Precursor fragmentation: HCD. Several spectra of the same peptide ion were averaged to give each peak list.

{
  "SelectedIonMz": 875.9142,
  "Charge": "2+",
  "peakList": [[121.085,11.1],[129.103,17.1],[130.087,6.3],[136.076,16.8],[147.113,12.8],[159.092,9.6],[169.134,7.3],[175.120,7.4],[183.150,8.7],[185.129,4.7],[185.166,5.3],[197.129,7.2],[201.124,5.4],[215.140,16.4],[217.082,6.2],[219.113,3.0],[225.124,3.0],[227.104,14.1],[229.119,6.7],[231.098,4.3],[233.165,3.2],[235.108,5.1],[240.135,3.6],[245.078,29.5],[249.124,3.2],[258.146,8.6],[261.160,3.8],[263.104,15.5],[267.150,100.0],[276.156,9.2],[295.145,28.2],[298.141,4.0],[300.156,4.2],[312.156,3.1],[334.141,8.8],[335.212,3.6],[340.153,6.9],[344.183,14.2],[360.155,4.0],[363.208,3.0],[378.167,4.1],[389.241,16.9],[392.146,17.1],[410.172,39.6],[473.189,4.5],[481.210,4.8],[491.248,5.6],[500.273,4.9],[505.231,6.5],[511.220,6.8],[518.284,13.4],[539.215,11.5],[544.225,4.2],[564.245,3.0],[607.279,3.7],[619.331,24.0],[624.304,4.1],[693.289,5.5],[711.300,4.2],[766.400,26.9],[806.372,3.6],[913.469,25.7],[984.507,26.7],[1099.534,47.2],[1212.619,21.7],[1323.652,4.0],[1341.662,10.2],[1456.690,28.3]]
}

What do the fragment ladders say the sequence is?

The uncharged mass of the precursor at m/z 875.9142 (2+) is 1749.814 Da.

The y series goes from the C-terminus, and its starting value is water plus a proton (19.018):
y1 147.113: +128.095 = K
y2 276.156: +129.043 = E
y3 389.241: +113.085 = L/I
y4 518.284: +129.043 = E
y5 619.331: +101.047 = T
y6 766.400: +147.069 = F
y7 913.469: +147.069 = F
y8 984.507: +71.038 = A
y9 1099.534: +115.027 = D
y10 1212.619: +113.085 = L/I
y11 1341.662: +129.043 = E
y12 1456.690: +115.028 = D
Delta (MH+ - last y): 294.13 = possibly F + F

b series read N-terminus first; origin at a proton (1.007):
b2 295.145: +294.138 = possibly F + F
b3 410.172: +115.027 = D
b4 539.215: +129.043 = E

So far the sequence reads [294.138]DELDAFFTELEK, with masses in place of the unread parts. Each L may be isoleucine.

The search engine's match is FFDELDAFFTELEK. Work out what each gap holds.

The gap of 294.138 is FF, calculated 294.137.
Calculated mass 1749.814 Da; observed 1749.814 Da.

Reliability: 0.99
Peak assignments: a2 at 267.150 | y9 at 1099.534 | b3 at 410.172 | int. DE at 245.078 | y12 at 1456.690 | b2 at 295.145 | y6 at 766.400 | y8 at 984.507 | y7 at 913.469 | y5 at 619.331 | y10 at 1212.619 | int. FDE at 392.146 | y1-H2O at 129.103 | y3 at 389.241 | int. FD at 263.104 | int. TEL at 344.183 | y4 at 518.284 | y1 at 147.113 | b4 at 539.215 | y11 at 1341.662 | y2 at 276.156 | int. DAF at 334.141 | y2-H2O at 258.146 | a4 at 511.220 | int. LD at 229.119 | int. FDEL at 505.231 | y1-NH3 at 130.087 | int. DE-CO at 217.082 | int. FTEL at 491.248 | int. LD-CO at 201.124 | int. FD-CO at 235.108 | y4-H2O at 500.273 | int. DAFF at 481.210 | int. DELD at 473.189 | int. TE at 231.098 | int. LDA at 300.156 | int. FTE at 378.167 | int. FTE-H2O at 360.155 | y11-H2O at 1323.652 | int. FT at 249.124 | int. AF at 219.113